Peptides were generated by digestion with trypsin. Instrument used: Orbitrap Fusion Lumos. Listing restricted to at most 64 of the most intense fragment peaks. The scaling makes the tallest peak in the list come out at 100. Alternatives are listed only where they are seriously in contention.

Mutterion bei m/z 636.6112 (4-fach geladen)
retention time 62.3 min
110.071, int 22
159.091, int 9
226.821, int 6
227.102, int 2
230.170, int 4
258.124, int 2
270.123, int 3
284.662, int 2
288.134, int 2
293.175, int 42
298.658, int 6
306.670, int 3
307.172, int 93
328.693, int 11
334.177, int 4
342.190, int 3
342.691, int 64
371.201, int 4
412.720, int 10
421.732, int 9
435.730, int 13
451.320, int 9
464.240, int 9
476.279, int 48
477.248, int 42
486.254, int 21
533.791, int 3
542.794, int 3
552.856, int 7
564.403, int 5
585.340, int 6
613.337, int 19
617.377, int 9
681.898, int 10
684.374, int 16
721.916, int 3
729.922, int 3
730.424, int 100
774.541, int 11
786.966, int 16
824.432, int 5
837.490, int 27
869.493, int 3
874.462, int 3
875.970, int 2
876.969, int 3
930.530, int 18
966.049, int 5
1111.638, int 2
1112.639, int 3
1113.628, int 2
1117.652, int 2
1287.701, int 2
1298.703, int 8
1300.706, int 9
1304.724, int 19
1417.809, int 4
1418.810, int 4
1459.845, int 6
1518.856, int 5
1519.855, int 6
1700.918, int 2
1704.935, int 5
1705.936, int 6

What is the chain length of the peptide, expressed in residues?
Its length is 17 residues.

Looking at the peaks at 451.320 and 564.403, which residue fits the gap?
Observed difference: 113.083. Matching residue: leucine or isoleucine (L/I). Residue mass: 113.084.

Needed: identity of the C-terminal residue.
Lysine (K)

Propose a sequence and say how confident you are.
#1 [TMTpro]-GNHAWTLPEESSRPIIK[TMTpro]	99%

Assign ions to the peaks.
110.071 -> immonium H; 159.091 -> immonium W; 227.102 -> internal PE; 258.124 -> internal AW; 270.123 -> internal WT-H2O; 288.134 -> internal WT; 298.658 -> b3-NH3^2+; 307.172 -> b3^2+; 334.177 -> b4-NH3^2+; 342.691 -> b4^2+; 435.730 -> b5^2+; 451.320 -> y1; 476.279 -> b2; 477.248 -> b6-H2O^2+; 486.254 -> b6^2+; 533.791 -> b7-H2O^2+; 542.794 -> b7^2+; 552.856 -> y7^2+; 564.403 -> y2; 585.340 -> a3; 613.337 -> b3; 617.377 -> y8^2+; 681.898 -> y9^2+; 684.374 -> b4; 721.916 -> y10-NH3^2+; 730.424 -> y10^2+; 774.541 -> y4; 786.966 -> y11^2+; 837.490 -> y12^2+; 930.530 -> y13^2+; 966.049 -> y14^2+; 1459.845 -> y10

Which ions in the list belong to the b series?
b2, b3, b4, b5, b6 and b7.

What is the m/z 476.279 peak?
m/z: 476.279 | Ion: b2 | Description: the first 2 residues (GN), charge 1+

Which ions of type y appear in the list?
y1, y2, y4, y7, y8, y9, y10, y11, y12, y13 and y14.